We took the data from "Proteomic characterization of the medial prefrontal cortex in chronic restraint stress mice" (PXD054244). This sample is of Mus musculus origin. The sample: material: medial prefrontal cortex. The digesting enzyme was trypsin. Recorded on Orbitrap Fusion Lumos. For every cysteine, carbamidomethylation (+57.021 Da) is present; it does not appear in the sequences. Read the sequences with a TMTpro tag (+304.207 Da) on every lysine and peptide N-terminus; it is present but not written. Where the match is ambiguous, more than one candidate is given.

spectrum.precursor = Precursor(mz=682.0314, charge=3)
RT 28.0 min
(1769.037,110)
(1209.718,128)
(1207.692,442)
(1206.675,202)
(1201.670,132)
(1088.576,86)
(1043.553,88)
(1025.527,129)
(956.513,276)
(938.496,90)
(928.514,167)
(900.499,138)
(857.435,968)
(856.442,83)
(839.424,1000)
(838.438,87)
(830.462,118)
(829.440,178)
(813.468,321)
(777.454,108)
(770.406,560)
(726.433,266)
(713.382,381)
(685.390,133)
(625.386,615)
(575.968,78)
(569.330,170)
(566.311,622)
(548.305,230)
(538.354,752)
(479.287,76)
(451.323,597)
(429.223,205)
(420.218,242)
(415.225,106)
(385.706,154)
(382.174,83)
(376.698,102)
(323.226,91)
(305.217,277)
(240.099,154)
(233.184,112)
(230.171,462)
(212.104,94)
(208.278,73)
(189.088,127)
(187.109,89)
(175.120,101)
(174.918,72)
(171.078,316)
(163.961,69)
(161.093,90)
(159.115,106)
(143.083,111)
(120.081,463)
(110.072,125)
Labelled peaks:
y(1): 451.323
y(2): 538.354
y(3): 625.386
y(4): 726.433
y(5): 813.468
y(6): 900.499
y(8): 1088.576
b(2): 479.287
b(3): 566.311
b(4): 713.382
b(5): 770.406
b(6): 857.435
b(7): 956.513
b(8): 1043.553
b(3)-H2O: 548.305
b(6)-H2O: 839.424
b(7)-H2O: 938.496
b(8)-H2O: 1025.527
a(4): 685.390
a(6): 829.440
a(7): 928.514
internal-SV-CO: 159.115
internal-ST-CO: 161.093
internal-ST-H2O: 171.078
internal-SV: 187.109
internal-ST: 189.088
imm F: 120.081
whole tag: 305.217
Sequences that fit:
* SSSFGSVSTSSTSSK: 99%
Calculated mass: 2043.0617 Da
Cleavages seen: 13 of 14
Taxon: Mus musculus
Precursor neutral mass: 2043.072 Da